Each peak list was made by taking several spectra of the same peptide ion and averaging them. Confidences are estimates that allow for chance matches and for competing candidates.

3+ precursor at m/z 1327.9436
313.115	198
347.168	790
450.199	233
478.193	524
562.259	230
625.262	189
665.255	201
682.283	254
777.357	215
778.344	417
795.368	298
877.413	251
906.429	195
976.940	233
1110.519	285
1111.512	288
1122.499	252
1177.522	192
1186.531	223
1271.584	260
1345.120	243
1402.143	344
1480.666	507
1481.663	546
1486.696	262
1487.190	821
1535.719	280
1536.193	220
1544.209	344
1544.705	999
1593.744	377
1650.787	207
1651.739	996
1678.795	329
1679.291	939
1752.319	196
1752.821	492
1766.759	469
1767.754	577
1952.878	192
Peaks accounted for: 347.168 -> y3 | 562.259 -> y5 | 906.429 -> y9 | 1110.519 -> y11 | 1480.666 -> y15 | 1767.754 -> y18 | 1952.878 -> y20 | 976.940 -> y20++ | 1122.499 -> y22++ | 1186.531 -> y23++ | 1271.584 -> y25++ | 1345.120 -> y26++ | 1402.143 -> y27++ | 1487.190 -> y29++ | 1544.705 -> y30++ | 1650.787 -> y32++ | 1679.291 -> y33++ | 1752.821 -> y34++ | 478.193 -> b4 | 625.262 -> b5 | 682.283 -> b6 | 795.368 -> b7 | 1177.522 -> y23-H2O++ | 1535.719 -> y30-H2O++ | 1536.193 -> y30-NH3++ | 313.115 -> b3-H2O | 665.255 -> b6-NH3 | 777.357 -> b7-H2O | 778.344 -> b7-NH3 | 877.413 -> b8-NH3 | 1593.744 -> b15-NH3 | 1752.319 -> b34-H2O++ | 450.199 -> a4 | 1111.512 -> y11 isotope | 1481.663 -> y15 isotope
What it could be: {"NTDFFGLVDGLNFAVQYQGKN[Deamidated]GN[Deamidated]PSGEGFTSGVTNN[Deamidated]GR": "likely", "NTDFFGLVDGLNFAVQYQGKN[Deamidated]GN[Deamidated]PSGEGFTSGVTN[Deamidated]NGR": "unlikely"}
The peaks do not settle the modification site.
Source protein: Outer membrane porin C (ompC, P06996)
Residues: 154-191

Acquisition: The sample comes from Escherichia coli. How were the ions fragmented? By HCD.